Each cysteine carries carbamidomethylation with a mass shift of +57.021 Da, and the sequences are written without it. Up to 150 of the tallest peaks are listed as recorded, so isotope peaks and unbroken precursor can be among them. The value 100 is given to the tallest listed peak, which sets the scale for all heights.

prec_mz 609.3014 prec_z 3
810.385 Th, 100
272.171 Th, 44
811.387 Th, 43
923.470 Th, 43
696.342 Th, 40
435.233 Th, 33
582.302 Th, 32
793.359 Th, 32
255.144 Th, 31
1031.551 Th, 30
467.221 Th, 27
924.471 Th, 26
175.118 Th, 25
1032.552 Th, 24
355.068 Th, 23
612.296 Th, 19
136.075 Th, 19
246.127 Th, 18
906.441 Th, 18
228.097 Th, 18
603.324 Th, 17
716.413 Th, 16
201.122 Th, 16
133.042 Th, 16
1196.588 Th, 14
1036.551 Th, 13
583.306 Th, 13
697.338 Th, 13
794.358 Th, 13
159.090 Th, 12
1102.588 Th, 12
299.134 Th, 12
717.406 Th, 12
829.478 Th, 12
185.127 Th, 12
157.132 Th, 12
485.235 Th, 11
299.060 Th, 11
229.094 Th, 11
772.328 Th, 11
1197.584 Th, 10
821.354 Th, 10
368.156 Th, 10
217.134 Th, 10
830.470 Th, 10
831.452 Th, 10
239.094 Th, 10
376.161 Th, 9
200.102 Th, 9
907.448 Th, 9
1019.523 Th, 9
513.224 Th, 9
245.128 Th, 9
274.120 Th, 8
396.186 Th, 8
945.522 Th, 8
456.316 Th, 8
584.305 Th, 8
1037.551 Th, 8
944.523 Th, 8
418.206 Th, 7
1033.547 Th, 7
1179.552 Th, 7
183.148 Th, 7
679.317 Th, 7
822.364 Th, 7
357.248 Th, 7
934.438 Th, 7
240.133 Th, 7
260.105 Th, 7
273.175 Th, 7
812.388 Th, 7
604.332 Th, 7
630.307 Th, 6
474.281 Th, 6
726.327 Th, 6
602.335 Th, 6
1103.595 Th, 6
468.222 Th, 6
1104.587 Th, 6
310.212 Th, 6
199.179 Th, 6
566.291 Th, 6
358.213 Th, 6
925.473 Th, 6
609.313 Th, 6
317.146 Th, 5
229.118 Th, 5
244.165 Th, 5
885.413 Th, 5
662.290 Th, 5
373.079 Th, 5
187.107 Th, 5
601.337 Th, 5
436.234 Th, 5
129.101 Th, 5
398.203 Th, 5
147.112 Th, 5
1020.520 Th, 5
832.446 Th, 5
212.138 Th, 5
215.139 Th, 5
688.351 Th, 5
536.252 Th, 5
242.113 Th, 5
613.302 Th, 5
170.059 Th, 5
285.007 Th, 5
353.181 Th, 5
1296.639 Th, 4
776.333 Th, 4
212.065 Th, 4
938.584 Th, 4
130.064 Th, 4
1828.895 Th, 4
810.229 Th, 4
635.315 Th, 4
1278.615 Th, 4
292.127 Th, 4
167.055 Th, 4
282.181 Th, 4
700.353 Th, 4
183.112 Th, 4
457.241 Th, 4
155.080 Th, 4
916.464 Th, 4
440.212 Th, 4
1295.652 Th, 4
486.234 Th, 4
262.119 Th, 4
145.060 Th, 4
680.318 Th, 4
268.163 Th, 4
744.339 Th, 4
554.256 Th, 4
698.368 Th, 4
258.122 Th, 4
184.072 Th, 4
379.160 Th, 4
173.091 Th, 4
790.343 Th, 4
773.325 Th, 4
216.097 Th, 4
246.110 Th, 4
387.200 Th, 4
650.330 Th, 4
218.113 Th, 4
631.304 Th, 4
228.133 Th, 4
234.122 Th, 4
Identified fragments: 175.118 y(1)+ +R | 272.171 y(2)+ +P | 435.233 y(3)+ +Y | 582.302 y(4)+ +F | 696.342 y(5)+ +N | 810.385 y(6)+ +N | 923.470 y(7)+ +L | 1036.551 y(8)+ +L | 1196.588 y(9)+ +C | 1295.652 y(10)+ +V | 145.060 b(2)+ +SG | 246.110 b(3)+ +T | 317.146 b(4)+ +A | 630.307 b(7)+ +S[Formyl]VV | 790.343 b(8)+ +C | 255.144 y(2)-NH3+ | 418.206 y(3)-NH3+ | 679.317 y(5)-NH3+ | 793.359 y(6)-NH3+ | 906.441 y(7)-NH3+ | 1019.523 y(8)-NH3+ | 1179.552 y(9)-NH3+ | 1278.615 y(10)-NH3+ | 228.097 b(3)-H2O+ | 299.134 b(4)-H2O+ | 513.224 b(6)-H2O+ | 612.296 b(7)-H2O+ | 772.328 b(8)-H2O+ | 885.413 b(9)-H2O+ | 218.113 a(3)+ | 155.080 int(TA-H2O) | 173.091 int(TA) | 228.133 int(LN) | 229.094 int(NN) | 234.122 int(NF-CO) | 246.127 int(CL-CO) | 260.105 int(VC) | 262.119 int(NF) | 274.120 int(CL) | 376.161 int(NNF) | 133.042 imm C(cam) | 136.075 imm Y | 273.175 y(2)+ M+1 | 436.234 y(3)+ M+1 | 583.306 y(4)+ M+1 | 584.305 y(4)+ M+2 | 613.302 b(7)-H2O+ M+1 | 680.318 y(5)-NH3+ M+1 | 773.325 b(8)-H2O+ M+1 | 794.358 y(6)-NH3+ M+1 | 811.387 y(6)+ M+1 | 812.388 y(6)+ M+2 | 907.448 y(7)-NH3+ M+1 | 924.471 y(7)+ M+1 | 925.473 y(7)+ M+2 | 1020.520 y(8)-NH3+ M+1 | 1037.551 y(8)+ M+1 | 1197.584 y(9)+ M+1
Ranked matches:
1. SGTAS[Formyl]VVCLLNNFYPR [probable, 85%]
Modifications: formylation on S5; Elemental formula: C80H124N22O25S; Monoisotopic mass: 1824.8829 Da; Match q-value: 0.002; Precursor neutral mass: 1824.882 Da; Order not fixed by the main ion series: S1-G2, S5-V6

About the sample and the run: The origin of the sample is Homo sapiens. Salivary proteins methanol/chloroform precipitated, FASP trypsin digestion, C18 desalting; nanoLC C18 (60 min 6-40% acetonitrile gradient) on Q Exactive Orbitrap, top-10 data-dependent acquisition, positive mode. Sample details: material: saliva. Protein digestion was performed with trypsin. Which instrument and fragmentation? Q Exactive and HCD.